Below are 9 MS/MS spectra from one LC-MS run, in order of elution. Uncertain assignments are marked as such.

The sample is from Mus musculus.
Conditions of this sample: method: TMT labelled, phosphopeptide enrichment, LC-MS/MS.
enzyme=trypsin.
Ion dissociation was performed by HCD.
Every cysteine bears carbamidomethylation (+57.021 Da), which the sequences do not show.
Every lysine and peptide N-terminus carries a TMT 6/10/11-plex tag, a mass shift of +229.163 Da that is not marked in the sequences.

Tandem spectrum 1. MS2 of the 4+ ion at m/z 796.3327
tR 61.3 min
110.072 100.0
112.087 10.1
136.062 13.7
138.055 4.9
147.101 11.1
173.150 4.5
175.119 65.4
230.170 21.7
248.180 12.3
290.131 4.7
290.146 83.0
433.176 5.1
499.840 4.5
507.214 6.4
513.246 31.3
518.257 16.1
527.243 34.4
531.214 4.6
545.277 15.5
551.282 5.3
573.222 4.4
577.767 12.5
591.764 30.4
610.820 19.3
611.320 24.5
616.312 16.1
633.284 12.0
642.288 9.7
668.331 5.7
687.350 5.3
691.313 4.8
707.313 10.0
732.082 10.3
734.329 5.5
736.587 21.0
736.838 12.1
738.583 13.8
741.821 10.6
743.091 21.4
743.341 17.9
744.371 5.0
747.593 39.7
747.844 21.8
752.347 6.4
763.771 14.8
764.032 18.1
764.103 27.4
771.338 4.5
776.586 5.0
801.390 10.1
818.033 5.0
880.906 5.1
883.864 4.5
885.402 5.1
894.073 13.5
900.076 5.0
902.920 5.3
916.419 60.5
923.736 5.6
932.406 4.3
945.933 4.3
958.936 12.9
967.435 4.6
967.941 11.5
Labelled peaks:
- 175.119: y1 +R
- 290.146: y2 +D
- 518.257: y4 +ID
- 633.284: y5 +D
- 734.329: y6 +T
- 610.820: y8^2 +KE
- 668.331: y9^2 +D
- 545.277: b3 +EGE
- 616.312: b4 +A
- 687.350: b5 +A
- 744.371: b6 +G
- 801.390: b7 +G
- 916.419: b8 +D
- 527.243: b9^2 +H
- 591.764: b10^2 +E
- 642.288: b11^2 +T
- 110.072: imm(H)
- 112.087: imm(R-NH3)
- 230.170: intact tag
- 611.320: y8^2 iso1
Candidate sequences:
#1 EGEAAGGDHETES(+79.97)TS(+79.97)DKETDIDDR, 45%
#2 EGEAAGGDHETES(+79.97)T(+79.97)SDKETDIDDR, 25%
#3 EGEAAGGDHETEST(+79.97)S(+79.97)DKETDIDDR, 20%
These differ only in where the modification sits.
Organism: Mus musculus
Observed mass: 3181.302 Da

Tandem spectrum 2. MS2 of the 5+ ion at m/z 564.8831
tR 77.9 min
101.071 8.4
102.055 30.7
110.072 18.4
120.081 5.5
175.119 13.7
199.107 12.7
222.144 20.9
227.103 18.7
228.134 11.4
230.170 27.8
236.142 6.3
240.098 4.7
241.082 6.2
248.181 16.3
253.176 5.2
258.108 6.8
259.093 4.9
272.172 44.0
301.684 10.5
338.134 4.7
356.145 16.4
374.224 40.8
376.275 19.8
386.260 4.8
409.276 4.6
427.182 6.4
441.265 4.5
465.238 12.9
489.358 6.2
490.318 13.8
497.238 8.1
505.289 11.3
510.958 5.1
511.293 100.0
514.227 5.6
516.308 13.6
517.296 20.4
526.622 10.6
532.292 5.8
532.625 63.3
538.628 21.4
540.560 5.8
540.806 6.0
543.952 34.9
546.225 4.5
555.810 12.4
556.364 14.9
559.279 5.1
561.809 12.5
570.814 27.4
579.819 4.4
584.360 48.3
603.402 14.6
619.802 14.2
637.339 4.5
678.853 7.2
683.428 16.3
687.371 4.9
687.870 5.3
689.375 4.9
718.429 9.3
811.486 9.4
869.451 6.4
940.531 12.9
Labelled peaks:
- 175.119: y1 +R
- 272.172: y2 +P
- 619.802: y8^2
- 374.224: b2 +GS
- 584.360: b4 +PI
- 683.428: b5 +V
- 811.486: b6 +Q
- 940.531: b7 +E
- 570.814: y8-H3PO4^2
- 678.853: y10-H3PO4^2
- 556.364: a4
- 338.134: int(EPE-H2O)
- 356.145: int(EPE)
- 427.182: int(PEEA)
- 101.071: imm(Q)
- 102.055: imm(E)
- 230.170: intact tag
Candidate sequences:
#1 GSPIVQEPEEASEPKEESS(+79.97)PR, 75%
#2 GSPIVQEPEEASEPKEES(+79.97)SPR, 15%
These differ only in where the modification sits.
Organism: Mus musculus
Observed mass: 2819.379 Da

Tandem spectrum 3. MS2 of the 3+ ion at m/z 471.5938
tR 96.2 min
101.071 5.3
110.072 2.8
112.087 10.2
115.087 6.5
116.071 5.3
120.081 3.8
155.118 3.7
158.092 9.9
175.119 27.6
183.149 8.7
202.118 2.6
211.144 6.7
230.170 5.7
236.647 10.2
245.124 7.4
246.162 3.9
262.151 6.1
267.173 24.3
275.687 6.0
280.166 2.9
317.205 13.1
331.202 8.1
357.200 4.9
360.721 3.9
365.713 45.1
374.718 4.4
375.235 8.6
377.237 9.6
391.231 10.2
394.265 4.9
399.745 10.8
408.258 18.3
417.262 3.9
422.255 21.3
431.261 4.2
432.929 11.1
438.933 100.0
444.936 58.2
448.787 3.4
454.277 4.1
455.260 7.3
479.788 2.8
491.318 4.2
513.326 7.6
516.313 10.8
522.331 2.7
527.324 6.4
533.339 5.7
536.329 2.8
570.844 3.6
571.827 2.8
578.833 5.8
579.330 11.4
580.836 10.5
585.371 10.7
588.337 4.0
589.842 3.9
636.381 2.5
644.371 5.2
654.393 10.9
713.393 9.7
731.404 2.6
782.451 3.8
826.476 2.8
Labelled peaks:
- 175.119: y1 +R
- 262.151: y2 +S
- 375.235: y3 +L
- 236.647: y4^2 +P
- 585.371: y5 +L
- 377.237: b1 +F
- 533.339: b2 +R
- 267.173: b2^2
- 331.202: b3^2 +Q
- 158.092: y1-NH3
- 245.124: y2-NH3
- 454.277: y4-H2O
- 455.260: y4-NH3
- 654.393: y6-H3PO4
- 782.451: y7-H3PO4
- 516.313: b2-NH3
- 644.371: b3-NH3
- 365.713: b4-H3PO4^2
- 422.255: b5-H3PO4^2
- 527.324: b7-H3PO4^2
- 570.844: b8-H3PO4^2
- 438.933: p-H3PO4^3
- 183.149: int(LP-CO)
- 211.144: int(LP)
- 101.071: imm(Q)
- 112.087: imm(R-NH3)
- 120.081: imm(F)
- 230.170: intact tag
Candidate sequences:
#1 FRQS(+79.97)LPLSR, 99%
Calculated mass: 1411.7540 Da
Explained intensity: 60%
Organism: Mus musculus
Observed mass: 1411.760 Da
Residues the ladder does not order: none

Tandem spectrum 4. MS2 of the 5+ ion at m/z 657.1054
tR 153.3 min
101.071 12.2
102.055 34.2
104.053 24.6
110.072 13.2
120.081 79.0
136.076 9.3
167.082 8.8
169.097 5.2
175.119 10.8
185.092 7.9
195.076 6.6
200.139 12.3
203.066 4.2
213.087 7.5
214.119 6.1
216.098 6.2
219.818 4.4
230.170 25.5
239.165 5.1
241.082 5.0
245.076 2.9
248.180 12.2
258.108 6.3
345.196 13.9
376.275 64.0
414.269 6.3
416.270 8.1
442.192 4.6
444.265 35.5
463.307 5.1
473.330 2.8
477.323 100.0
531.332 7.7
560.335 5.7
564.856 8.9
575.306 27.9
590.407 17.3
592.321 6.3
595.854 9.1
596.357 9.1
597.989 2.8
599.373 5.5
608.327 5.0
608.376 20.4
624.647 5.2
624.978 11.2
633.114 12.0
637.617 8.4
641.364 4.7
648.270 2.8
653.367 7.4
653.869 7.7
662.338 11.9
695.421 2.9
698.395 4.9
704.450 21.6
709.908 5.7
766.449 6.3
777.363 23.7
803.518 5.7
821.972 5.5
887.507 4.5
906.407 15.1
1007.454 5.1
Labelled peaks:
- 376.275: y1 +K
- 477.323: y2 +T
- 239.165: y2^2
- 590.407: y3 +I
- 704.450: y4 +N
- 803.518: y5 +V
- 345.196: b1 +D
- 444.265: b2 +V
- 575.306: b3 +M
- 662.338: b4 +S
- 777.363: b5 +D
- 906.407: b6 +E
- 1007.454: b7 +T
- 416.270: a2
- 167.082: int(PS-H2O)
- 185.092: int(PS)
- 203.066: int(SD)
- 214.119: int(VN)
- 216.098: int(TN)
- 245.076: int(DE)
- 258.108: int(QE)
- 442.192: int(PSQE)
- 101.071: imm(Q)
- 102.055: imm(E)
- 104.053: imm(M)
- 120.081: imm(F)
- 230.170: intact tag
Candidate sequences:
#1 DVMSDETNNEETES(+79.97)PSQEFVNITK, 75%
#2 DVMSDETNNEETESPS(+79.97)QEFVNITK, 15%
#3 DVMSDETNNEET(+79.97)ESPSQEFVNITK, 10%
These differ only in where the modification sits.
Organism: Mus musculus
Observed mass: 3280.491 Da

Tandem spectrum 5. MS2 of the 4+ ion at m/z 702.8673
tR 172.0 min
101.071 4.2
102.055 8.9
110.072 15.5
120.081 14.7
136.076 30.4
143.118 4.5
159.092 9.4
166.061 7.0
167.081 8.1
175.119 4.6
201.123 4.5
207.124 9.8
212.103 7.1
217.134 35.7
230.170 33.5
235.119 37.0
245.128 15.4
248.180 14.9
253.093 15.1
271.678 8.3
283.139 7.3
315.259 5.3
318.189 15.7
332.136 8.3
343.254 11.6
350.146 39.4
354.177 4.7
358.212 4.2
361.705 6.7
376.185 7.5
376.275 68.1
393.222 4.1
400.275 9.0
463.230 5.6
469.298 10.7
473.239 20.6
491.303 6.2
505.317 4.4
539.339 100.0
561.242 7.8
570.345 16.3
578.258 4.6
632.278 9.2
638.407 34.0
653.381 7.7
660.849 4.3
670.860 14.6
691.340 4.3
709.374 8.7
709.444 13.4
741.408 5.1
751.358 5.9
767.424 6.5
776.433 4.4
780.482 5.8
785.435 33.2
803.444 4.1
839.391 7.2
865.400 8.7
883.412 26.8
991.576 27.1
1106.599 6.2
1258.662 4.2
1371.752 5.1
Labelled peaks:
- 376.275: y1 +K
- 539.339: y2 +Y
- 638.407: y3 +V
- 709.444: y4 +A
- 780.482: y5 +A
- 991.576: y7 +PN
- 1106.599: y8 +D
- 670.860: y10^2 +PH
- 343.254: b1 +I
- 400.275: b2 +G
- 883.412: b6
- 469.298: b3-H3PO4
- 570.345: b4-H3PO4
- 751.358: b5-H2O
- 785.435: b6-H3PO4
- 865.400: b6-H2O
- 315.259: a1
- 207.124: int(PH-CO)
- 212.103: int(NP)
- 217.134: int(PF-CO)
- 235.119: int(PH)
- 245.128: int(PF)
- 253.093: int(HD)
- 283.139: int(PNA)
- 350.146: int(PHD)
- 354.177: int(PNAA)
- 358.212: int(PFL)
- 376.185: int(FLD)
- 463.230: int(DIPH)
- 473.239: int(PFLD)
- 561.242: int(PHDPN)
- 632.278: int(PHDPNA)
- 110.072: imm(H)
- 120.081: imm(F)
- 136.076: imm(Y)
- 230.170: intact tag
Candidate sequences:
#1 IGS(+79.97)TTNPFLDIPHDPNAAVYK, 90%
#2 IGST(+79.97)TNPFLDIPHDPNAAVYK, 10%
These differ only in where the modification sits.
Calculated mass: 2807.4301 Da
Explained intensity: 79%
Organism: Mus musculus
Observed mass: 2807.440 Da
Residues the ladder does not order: S3-N6, P7-I11, P12-H13, P15-N16

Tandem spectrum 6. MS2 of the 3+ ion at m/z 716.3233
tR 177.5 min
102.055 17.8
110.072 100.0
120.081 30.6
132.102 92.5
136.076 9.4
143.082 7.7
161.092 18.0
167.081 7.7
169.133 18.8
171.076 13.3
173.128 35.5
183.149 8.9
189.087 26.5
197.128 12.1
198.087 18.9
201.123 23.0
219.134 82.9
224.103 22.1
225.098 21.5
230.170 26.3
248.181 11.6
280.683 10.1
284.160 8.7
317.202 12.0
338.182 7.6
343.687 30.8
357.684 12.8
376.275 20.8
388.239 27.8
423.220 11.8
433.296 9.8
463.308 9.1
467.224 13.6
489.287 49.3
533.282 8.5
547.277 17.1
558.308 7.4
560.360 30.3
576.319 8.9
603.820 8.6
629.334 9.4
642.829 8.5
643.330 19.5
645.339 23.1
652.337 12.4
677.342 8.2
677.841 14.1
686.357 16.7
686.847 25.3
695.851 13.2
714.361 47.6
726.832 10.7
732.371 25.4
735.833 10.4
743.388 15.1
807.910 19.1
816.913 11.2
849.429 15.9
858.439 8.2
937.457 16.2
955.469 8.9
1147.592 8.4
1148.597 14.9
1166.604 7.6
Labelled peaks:
- 132.102: y1 +L
- 219.134: y2 +S
- 317.202: b1 +S
- 388.239: b2 +A
- 489.287: b3 +T
- 576.319: b4 +S
- 201.123: y2-H2O
- 533.282: y10-H3PO4^2
- 558.308: b4-H2O
- 645.339: b5-H2O
- 732.371: b6-H3PO4
- 338.182: int(IHS)
- 467.224: int(HSLE)
- 102.055: imm(E)
- 110.072: imm(H)
- 230.170: intact tag
Candidate sequences:
#1 SATSSS(+79.97)PGS(+79.97)PIHSLETSL, 35%
#2 SATSSS(+79.97)PGS(+79.97)PLHSLETSL, 35%
#3 SATSS(+79.97)SPGS(+79.97)PIHSLETSL, 10%
#4 SATSSS(+79.97)PGSPIHS(+79.97)LETSL, 5%
Observed mass: 2145.948 Da

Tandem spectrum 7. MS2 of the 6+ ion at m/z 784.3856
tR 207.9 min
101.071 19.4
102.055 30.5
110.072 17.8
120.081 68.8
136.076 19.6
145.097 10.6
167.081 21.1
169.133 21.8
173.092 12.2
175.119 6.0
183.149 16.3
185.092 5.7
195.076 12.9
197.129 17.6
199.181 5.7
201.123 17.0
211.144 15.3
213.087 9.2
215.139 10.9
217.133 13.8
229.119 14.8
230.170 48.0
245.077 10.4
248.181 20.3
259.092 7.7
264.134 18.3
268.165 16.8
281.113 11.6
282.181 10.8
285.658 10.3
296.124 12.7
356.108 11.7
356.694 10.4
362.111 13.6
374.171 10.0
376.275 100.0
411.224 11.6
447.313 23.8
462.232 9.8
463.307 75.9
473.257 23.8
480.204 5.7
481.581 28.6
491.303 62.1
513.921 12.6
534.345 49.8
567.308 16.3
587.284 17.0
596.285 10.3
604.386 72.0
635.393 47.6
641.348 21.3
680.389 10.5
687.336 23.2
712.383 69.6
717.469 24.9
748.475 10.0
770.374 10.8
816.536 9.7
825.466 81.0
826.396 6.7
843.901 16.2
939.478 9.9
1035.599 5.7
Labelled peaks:
- 376.275: y1 +K
- 463.307: y2 +S
- 534.345: y3 +A
- 635.393: y4 +T
- 748.475: y5 +L
- 473.257: b2 +DQ
- 641.348: b4 +PA
- 712.383: b5 +A
- 825.466: b6 +L
- 1035.599: b8 +PL
- 282.181: int(ALP)
- 362.111: int(PPS(+79.97))
- 411.224: int(PLAE)
- 101.071: imm(Q)
- 102.055: imm(E)
- 230.170: intact tag
Candidate sequences:
#1 DQPAALPLAEETANLPPS(+79.97)PPPS(+79.97)PASEQTATVEEDLLTASK, 30%
#2 DQPAALPLAEET(+79.97)ANLPPS(+79.97)PPPSPASEQTATVEEDLLTASK, 10%
#3 DQPAALPLAEET(+79.97)ANLPPSPPPS(+79.97)PASEQTATVEEDLLTASK, 5%
#4 DQPAALPLAEETANLPPS(+79.97)PPPSPAS(+79.97)EQTATVEEDLLTASK, 5%
These differ only in where the modification sits.
Observed mass: 4700.270 Da

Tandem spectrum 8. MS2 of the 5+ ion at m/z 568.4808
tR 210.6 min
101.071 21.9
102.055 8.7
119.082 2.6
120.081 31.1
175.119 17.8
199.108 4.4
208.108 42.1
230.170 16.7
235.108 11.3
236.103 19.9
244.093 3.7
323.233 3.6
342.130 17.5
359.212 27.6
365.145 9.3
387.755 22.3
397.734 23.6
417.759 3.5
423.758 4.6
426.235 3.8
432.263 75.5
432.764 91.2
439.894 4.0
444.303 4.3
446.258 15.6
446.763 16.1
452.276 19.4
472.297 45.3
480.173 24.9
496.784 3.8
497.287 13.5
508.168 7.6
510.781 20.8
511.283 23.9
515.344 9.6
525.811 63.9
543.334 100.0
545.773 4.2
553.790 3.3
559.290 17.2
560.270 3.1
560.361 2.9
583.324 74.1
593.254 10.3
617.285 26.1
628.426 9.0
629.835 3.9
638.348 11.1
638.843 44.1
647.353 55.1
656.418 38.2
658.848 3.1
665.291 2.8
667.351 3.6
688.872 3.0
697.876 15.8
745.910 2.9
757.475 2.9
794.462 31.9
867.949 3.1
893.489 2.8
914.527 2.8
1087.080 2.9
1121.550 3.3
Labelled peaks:
- 175.119: y1 +R
- 323.233: y3^2 +LK
- 387.755: y4^2 +E
- 452.276: y5^2 +E
- 525.811: y6^2 +F
- 583.324: y7^2 +D
- 647.353: y8^2 +Q
- 697.876: y9^2 +T
- 359.212: b1 +E
- 472.297: b2 +L
- 543.334: b3 +A
- 656.418: b4 +L
- 757.475: y4-NH3
- 638.348: y8-H2O^2
- 638.843: y8-NH3^2
- 688.872: y9-H2O^2
- 745.910: y10-NH3^2
- 444.303: a2
- 515.344: a3
- 628.426: a4
- 244.093: int(QD)
- 342.130: int(PED)
- 101.071: imm(Q)
- 102.055: imm(E)
- 120.081: imm(F)
- 230.170: intact tag
Candidate sequences:
#1 ELALS(+79.97)S(+79.97)PEDLTQDFEELKR, 90%
#2 ELALSS(+79.97)PEDLT(+79.97)QDFEELKR, 10%
These differ only in where the modification sits.
Calculated mass: 2837.3543 Da
Explained intensity: 55%
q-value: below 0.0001
Organism: Mus musculus
Observed mass: 2837.368 Da
Residues the ladder does not order: S5-L10, L17-K18

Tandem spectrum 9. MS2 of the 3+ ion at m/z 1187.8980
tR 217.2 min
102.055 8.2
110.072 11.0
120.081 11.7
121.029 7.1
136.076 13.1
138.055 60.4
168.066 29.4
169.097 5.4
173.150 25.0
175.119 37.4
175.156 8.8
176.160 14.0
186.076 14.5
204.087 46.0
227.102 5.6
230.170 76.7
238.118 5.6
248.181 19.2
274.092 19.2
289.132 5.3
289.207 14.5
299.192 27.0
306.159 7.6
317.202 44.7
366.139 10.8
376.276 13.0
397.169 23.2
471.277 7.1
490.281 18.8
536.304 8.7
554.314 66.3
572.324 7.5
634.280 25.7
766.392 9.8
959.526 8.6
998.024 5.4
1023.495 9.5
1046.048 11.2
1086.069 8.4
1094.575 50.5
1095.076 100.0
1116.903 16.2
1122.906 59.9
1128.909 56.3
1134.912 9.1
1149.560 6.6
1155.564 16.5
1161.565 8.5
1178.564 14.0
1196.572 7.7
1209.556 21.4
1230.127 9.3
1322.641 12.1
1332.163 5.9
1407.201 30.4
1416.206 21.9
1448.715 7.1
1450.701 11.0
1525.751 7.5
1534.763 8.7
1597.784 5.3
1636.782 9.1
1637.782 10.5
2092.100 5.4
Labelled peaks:
- 175.119: y1 +R
- 306.159: y2 +M
- 490.281: y4 +AL
- 766.392: y6 +FE
- 1023.495: y8 +QE
- 1209.556: y10 +GE
- 1322.641: y11 +I
- 1450.701: y12 +Q
- 1636.782: y13 +W
- 1046.048: y15^2 +PK
- 1094.575: y16^2 +P
- 317.202: b1 +S
- 471.277: b3 +PG
- 289.132: y2-NH3
- 1086.069: y16-NH3^2
- 554.314: b4-H3PO4
- 634.280: b4-H2O
- 1196.572: b19-H2O^2
- 289.207: a1
- 102.055: imm(E)
- 120.081: imm(F)
- 230.170: intact tag
- 1095.076: y16^2 iso1
- 1637.782: y13 iso1
Candidate sequences:
#1 SPGT(+79.97)PAGEGSGS(+79.97)PPKWQIGEQEFEALMR, 55%
#2 S(+79.97)PGTPAGEGSGS(+79.97)PPKWQIGEQEFEALMR, 15%
#3 SPGT(+79.97)PAGEGS(+79.97)GSPPKWQIGEQEFEALMR, 15%
#4 SPGTPAGEGS(+79.97)GS(+79.97)PPKWQIGEQEFEALMR, 5%
These differ only in where the modification sits.
Organism: Mus musculus
Observed mass: 3560.672 Da